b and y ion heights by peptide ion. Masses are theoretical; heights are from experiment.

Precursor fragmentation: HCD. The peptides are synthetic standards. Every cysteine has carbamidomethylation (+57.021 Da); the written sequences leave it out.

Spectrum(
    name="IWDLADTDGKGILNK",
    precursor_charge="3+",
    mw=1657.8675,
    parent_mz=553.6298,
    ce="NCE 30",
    mass_to_charge=np.array([147.1128, 261.1557, 300.1707, 365.2345, 374.2398, 415.1976, 422.7480, 473.2718, 530.7853, 544.3453, 566.3038, 622.8459, 680.3594, 729.4617, 773.3990, 844.4887, 945.5364, 1060.5634, 1131.6005, 1244.6844]),
    rel_int=np.array([0.15, 0.14, 0.25, 0.06, 0.10, 0.25, 0.02, 0.14, 0.15, 0.15, 0.44, 0.29, 1.00, 0.16, 0.37, 0.18, 0.18, 0.23, 0.20, 0.06]),
    ion=["y_1", "y_2", "b_2", "y_7²⁺", "y_3", "b_3", "y_8²⁺", "y_9²⁺", "y_10²⁺", "y_5", "y_11²⁺", "y_12²⁺", "y_13²⁺", "y_7", "y_14²⁺", "y_8", "y_9", "y_10", "y_11", "y_12"]
)

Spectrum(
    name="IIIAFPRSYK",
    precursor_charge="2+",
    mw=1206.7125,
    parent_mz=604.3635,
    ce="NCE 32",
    mass_to_charge=np.array([147.1128, 227.1754, 340.2595, 399.2189, 411.2966, 434.7374, 491.2794, 547.8215, 553.3093, 650.3621, 797.4304, 868.4676, 981.5516, 1094.6357]),
    rel_int=np.array([0.04, 0.54, 0.10, 0.06, 0.05, 0.04, 0.25, 0.07, 0.01, 0.34, 0.31, 0.72, 1.00, 0.08]),
    ion=["y_1", "b_2", "b_3", "y_6²⁺", "b_4", "y_7²⁺", "y_8²⁺", "y_9²⁺", "y_4", "y_5", "y_6", "y_7", "y_8", "y_9"]
)

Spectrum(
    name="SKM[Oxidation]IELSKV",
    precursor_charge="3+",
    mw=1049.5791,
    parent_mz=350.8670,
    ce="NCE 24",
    mass_to_charge=np.array([118.0863, 182.0885, 216.1343, 223.6523, 246.1812, 303.1518, 333.2133, 363.1697, 418.2333, 446.2973, 467.2573, 476.2537, 482.2808, 575.3399, 605.2963]),
    rel_int=np.array([0.19, 0.07, 0.70, 0.09, 0.37, 0.15, 0.59, 0.26, 0.03, 1.00, 0.13, 0.57, 0.12, 0.20, 0.22]),
    ion=["y_1", "b_3²⁺", "b_2", "y_4²⁺", "y_2", "b_5²⁺", "y_3", "b_3", "y_7²⁺", "y_4", "b_8²⁺", "b_4", "y_8²⁺", "y_5", "b_5"]
)